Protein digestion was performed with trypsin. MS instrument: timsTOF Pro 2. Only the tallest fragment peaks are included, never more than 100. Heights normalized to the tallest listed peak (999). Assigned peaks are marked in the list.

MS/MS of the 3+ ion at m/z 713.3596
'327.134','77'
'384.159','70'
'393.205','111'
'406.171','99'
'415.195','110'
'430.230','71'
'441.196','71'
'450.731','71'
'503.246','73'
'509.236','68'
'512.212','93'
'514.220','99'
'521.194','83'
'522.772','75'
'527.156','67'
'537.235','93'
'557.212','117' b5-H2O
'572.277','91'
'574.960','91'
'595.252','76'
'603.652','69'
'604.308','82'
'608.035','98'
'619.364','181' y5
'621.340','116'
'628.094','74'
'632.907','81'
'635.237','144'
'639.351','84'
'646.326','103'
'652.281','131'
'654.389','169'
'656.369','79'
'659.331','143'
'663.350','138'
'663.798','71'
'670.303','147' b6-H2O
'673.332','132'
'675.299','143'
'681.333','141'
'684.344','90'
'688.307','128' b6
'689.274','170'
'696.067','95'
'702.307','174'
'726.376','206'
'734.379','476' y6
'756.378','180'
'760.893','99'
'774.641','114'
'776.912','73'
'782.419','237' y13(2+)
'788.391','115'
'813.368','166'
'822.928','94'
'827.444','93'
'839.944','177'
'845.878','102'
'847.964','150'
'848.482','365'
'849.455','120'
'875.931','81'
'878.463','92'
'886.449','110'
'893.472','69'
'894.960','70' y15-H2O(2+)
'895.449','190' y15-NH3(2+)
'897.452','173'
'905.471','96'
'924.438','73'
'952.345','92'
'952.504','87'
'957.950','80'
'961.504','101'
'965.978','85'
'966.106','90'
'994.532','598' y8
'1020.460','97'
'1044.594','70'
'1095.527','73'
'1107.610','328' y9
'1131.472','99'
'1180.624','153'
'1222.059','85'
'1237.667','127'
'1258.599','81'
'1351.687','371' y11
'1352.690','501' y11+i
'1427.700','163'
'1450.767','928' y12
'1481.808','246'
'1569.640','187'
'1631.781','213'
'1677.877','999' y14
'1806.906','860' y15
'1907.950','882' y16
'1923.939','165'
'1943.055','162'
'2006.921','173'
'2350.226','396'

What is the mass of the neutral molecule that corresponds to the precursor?
2137.057 Da, where the mass equals 3 times (m/z − 1.00728).

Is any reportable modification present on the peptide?
No reportable modification.

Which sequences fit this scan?
ETTENLVDEIFIDSAWKK (0.99)

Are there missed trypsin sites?
It contains 1, located after K17.